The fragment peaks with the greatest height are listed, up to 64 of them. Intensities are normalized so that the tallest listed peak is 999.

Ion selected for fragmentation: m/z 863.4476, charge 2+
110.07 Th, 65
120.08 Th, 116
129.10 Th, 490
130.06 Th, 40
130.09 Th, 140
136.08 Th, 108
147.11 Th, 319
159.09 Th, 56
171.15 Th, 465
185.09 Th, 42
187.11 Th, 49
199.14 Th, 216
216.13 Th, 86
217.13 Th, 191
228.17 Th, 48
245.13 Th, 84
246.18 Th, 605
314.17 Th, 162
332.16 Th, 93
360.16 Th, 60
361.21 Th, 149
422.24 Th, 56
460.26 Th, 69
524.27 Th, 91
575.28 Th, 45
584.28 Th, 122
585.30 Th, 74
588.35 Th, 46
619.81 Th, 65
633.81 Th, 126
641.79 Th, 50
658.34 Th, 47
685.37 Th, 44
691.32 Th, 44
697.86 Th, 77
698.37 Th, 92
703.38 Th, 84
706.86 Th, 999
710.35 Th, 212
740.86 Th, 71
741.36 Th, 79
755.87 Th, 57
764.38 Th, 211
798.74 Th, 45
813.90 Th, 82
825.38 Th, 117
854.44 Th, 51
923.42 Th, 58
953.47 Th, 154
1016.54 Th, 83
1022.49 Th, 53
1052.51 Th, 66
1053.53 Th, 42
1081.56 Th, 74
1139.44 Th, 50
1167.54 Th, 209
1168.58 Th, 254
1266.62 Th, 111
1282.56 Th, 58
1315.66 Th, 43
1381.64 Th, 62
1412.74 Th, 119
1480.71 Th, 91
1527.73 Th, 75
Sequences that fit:
* VVDPFSKKDWYDVK (almost certain)
Calculated monoisotopic mass: 1724.8774 Da | Mass error: +1.9 ppm | Intensity explained: 75% | From protein: Small ribosomal subunit protein eS1 (RPS3A, P61247) | Position in protein: 21-34 | Organism: Homo sapiens | Precursor neutral mass: 1724.881 Da
Fragment assignments: 120.08 [immonium F], 129.10 [y1-18], 130.09 [y1-17], 136.08 [immonium Y], 147.11 [y1], 159.09 [immonium W], 171.15 [a2], 199.14 [b2], 216.13 [int. SK], 217.13 [int. PF-28], 228.17 [y2-18], 245.13 [int. PF], 246.18 [y2], 314.17 [b3], 332.16 [int. PFS], 360.16 [int. DPF], 361.21 [y3], 460.26 [int. PFSK], 524.27 [y4], 588.35 [int. PFSKK], 658.34 [y10(2+)], 697.86 [y11-18(2+)], 703.38 [int. PFSKKD], 706.86 [y11(2+)], 710.35 [y5], 740.86 [b12(2+)], 741.36 [b12(2+) isotope], 755.87 [y12-17(2+)], 764.38 [y12(2+)], 813.90 [y13(2+)], 825.38 [y6], 854.44 [p-18(2+)], 953.47 [y7], 1016.54 [b9], 1081.56 [y8], 1315.66 [y10], 1480.71 [b12], 1527.73 [y12]

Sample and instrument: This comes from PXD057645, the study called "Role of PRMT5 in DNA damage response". Sample species: Homo sapiens. Protease for the digest: trypsin. The instrument in this experiment was Orbitrap Exploris 240; ions were fragmented by HCD.